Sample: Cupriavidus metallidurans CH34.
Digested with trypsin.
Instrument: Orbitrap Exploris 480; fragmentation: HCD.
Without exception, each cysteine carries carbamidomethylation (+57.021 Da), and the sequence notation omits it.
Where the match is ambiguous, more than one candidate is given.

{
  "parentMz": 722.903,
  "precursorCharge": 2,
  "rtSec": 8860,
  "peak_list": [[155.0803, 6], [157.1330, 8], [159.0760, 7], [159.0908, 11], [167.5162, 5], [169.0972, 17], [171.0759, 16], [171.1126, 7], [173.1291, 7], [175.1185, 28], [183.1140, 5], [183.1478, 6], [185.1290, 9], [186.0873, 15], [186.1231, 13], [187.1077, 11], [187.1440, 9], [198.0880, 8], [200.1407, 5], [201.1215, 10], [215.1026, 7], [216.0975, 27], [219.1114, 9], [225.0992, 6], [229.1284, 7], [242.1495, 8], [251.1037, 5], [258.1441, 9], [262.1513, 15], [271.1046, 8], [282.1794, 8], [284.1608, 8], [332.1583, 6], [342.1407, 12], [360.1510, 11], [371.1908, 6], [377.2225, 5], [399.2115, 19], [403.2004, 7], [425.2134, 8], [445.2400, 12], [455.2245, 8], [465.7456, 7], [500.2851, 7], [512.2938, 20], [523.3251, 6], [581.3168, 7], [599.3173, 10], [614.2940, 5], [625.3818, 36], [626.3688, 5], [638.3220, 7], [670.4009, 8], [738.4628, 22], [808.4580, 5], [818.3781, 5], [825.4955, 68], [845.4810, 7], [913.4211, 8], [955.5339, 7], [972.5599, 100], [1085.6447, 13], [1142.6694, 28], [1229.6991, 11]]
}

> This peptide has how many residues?
Residues: 14.

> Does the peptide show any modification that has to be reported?
Negative.

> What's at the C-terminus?
That is arginine (R).

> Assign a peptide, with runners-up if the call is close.
  SGASGLFSIILHSR (good, 90%)

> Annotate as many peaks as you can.
y1 +R	175.1185
y2 +S	262.1513
y3 +H	399.2115
y4 +L	512.2938
y5 +I	625.3818
y6 +I	738.4628
y7 +S	825.4955
y8 +F	972.5599
y9 +L	1085.6447
y10 +G	1142.6694
y11 +S	1229.6991
b3 +SGA	216.0975
b5 +SG	360.1510
y8-17	955.5339
b3-18	198.0880
b5-18	342.1407
b6-18	455.2245
a5	332.1583
AS internal	159.0760
GL internal	171.1126
SI-28 internal	173.1291
SI-18 internal	183.1140
SI internal	201.1215
HS internal	225.0992
SGL internal	258.1441